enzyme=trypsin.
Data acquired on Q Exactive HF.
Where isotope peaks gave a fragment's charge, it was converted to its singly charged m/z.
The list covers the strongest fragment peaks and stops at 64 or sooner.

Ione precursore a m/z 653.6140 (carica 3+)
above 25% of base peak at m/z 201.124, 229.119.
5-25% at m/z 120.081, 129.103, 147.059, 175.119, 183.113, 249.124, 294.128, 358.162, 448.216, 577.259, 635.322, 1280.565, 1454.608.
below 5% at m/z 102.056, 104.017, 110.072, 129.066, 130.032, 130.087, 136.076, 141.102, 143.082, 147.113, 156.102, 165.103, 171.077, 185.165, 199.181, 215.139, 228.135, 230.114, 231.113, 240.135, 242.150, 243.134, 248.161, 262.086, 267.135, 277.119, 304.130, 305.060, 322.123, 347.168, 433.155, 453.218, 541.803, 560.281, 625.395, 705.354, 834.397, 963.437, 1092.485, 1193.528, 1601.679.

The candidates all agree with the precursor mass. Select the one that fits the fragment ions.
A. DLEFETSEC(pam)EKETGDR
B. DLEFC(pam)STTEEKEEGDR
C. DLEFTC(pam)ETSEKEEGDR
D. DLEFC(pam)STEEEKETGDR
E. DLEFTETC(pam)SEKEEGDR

Candidate D: DLEFC(pam)STEEEKETGDR.

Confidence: 0.90
Marked peaks:
- a2, 201.124
- b2, 229.119
- y1, 175.119
- immonium F, 120.081
- b3, 358.162
- y11, 1280.565
- y12, 1454.608
- int. EF-CO, 249.124
- int. FC(pam)-CO, 294.128
- y4, 448.216
- y5, 577.259
- y13, 1601.679
- immonium E, 102.056
- int. FC(pam), 322.123
- y6, 705.354
- y7, 834.397
- y9, 1092.485
- int. LE-CO, 215.139
- y3, 347.168
- int. EF, 277.119
- int. C(pam)S, 262.086
- int. LE, 243.134
- y10, 1193.528
- y8, 963.437